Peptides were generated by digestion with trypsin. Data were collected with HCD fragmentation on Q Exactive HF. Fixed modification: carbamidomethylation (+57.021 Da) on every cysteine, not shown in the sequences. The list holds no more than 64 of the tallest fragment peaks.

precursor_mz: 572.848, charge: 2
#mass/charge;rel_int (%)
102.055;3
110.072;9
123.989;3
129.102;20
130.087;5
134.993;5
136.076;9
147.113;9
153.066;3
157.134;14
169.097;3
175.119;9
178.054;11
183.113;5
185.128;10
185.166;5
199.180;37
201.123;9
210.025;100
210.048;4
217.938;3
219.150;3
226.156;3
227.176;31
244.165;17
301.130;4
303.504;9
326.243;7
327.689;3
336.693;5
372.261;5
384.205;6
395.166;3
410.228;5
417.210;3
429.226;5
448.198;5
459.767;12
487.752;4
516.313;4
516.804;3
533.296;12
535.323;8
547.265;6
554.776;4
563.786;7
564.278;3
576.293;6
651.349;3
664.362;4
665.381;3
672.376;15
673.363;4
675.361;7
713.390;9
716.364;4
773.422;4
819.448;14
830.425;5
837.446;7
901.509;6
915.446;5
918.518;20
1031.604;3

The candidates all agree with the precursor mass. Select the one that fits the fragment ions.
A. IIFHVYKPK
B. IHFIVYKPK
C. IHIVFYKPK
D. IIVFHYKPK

Option D, IIVFHYKPK. Matches among the b and y ions: 10 for A, 7 for B, 7 for C and 15 for D.

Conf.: near certain, 99%
Annotation: immonium H at 110.072; y1-H2O at 129.102; y1-NH3 at 130.087; immonium Y at 136.076; y1 at 147.113; a2 at 199.180; y2-H2O at 226.156; b2 at 227.176; y2 at 244.165; b3 at 326.243; y5(2+) at 336.693; y3 at 372.261; int VFH at 384.205; y6(2+) at 410.228; int HYK at 429.226; int FHY at 448.198; y7(2+) at 459.767; y8(2+) at 516.313; y4 at 535.323; int VFHY at 547.265; int FHYK at 576.293; y5 at 672.376; b6 at 773.422; y6 at 819.448; y7 at 918.518; y8 at 1031.604